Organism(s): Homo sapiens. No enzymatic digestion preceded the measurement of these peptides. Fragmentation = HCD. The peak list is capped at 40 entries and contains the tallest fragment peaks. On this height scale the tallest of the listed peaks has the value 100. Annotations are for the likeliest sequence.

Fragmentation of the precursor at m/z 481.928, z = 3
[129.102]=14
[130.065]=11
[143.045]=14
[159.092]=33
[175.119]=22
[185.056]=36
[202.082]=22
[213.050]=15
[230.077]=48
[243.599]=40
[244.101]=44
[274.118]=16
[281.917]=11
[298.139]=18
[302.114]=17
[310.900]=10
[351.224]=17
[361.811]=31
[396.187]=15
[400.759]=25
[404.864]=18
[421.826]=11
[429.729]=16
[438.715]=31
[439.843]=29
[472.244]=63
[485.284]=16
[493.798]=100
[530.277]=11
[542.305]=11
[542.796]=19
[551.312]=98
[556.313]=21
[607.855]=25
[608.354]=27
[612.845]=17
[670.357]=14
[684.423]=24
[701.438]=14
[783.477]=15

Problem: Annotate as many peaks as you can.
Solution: y1 at 175.119 | y5 at 701.438 | y5^2 at 351.224 | y6^2 at 400.759 | y7^2 at 493.798 | y8^2 at 551.312 | y9^2 at 607.855 | b2 at 230.077 | y6-17 at 783.477 | y7-17^2 at 485.284 | y8-18^2 at 542.305 | y8-17^2 at 542.796 | b2-17 at 213.050 | a2 at 202.082 | int. DW-28 at 274.118 | int. DW at 302.114 | immonium W at 159.092 | y9^2 isotope at 608.354

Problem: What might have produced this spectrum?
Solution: DNIDWVKIRER
Certainty: 99%

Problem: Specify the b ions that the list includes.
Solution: b2.